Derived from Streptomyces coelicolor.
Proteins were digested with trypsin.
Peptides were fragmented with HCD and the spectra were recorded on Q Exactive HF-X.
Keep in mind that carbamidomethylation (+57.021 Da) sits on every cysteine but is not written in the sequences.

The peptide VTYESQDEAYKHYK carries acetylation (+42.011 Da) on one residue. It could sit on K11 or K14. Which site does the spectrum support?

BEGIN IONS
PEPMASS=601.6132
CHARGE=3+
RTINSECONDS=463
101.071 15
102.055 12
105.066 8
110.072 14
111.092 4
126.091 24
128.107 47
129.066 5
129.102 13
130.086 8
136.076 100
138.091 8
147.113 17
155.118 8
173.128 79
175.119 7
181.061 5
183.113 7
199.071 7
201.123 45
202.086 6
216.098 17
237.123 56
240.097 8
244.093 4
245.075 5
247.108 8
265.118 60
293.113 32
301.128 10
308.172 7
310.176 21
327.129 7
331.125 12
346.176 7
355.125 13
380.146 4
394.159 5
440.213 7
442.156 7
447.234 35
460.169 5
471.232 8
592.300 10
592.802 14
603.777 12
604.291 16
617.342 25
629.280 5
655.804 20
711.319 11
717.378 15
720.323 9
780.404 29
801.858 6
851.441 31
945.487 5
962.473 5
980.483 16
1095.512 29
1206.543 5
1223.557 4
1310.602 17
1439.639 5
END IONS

On the basis of y1 at 147.113, y2 at 310.176 and y3 at 447.234, the site that fits is K11, not K14. The residue carrying it is K11: VTYESQDEAYK[Acetyl]HYK.

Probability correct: 99%
Identified fragments:
* 147.11 = y1
* 310.18 = y2
* 447.23 = y3
* 617.34 = y4
* 780.40 = y5
* 851.44 = y6
* 980.48 = y7
* 1095.51 = y8
* 1310.60 = y10
* 655.80 = y10++
* 1439.64 = y11
* 720.32 = y11++
* 801.86 = y12++
* 201.12 = b2
* 129.10 = y1-H2O
* 130.09 = y1-NH3
* 962.47 = y7-H2O
* 1206.54 = y9-NH3
* 603.78 = y9-NH3++
* 711.32 = y11-H2O++
* 183.11 = b2-H2O
* 346.18 = b3-H2O
* 173.13 = a2
* 216.10 = int(SQ)
* 237.12 = int(TY-CO)
* 244.09 = int(QD)
* 245.08 = int(DE)
* 247.11 = int(TY-H2O)
* 265.12 = int(TY)
* 293.11 = int(YE)
* 301.13 = int(HY)
* 308.17 = int(K[Acetyl]H)
* 331.13 = int(SQD)
* 380.15 = int(YES)
* 394.16 = int(TYE)
* 460.17 = int(ESQD)
* 471.23 = int(YK[Acetyl]H)
* 101.07 = Imm-Q
* 102.06 = Imm-E
* 110.07 = Imm-H
* 126.09 = Imm-K(ac)-NH3
* 136.08 = Imm-Y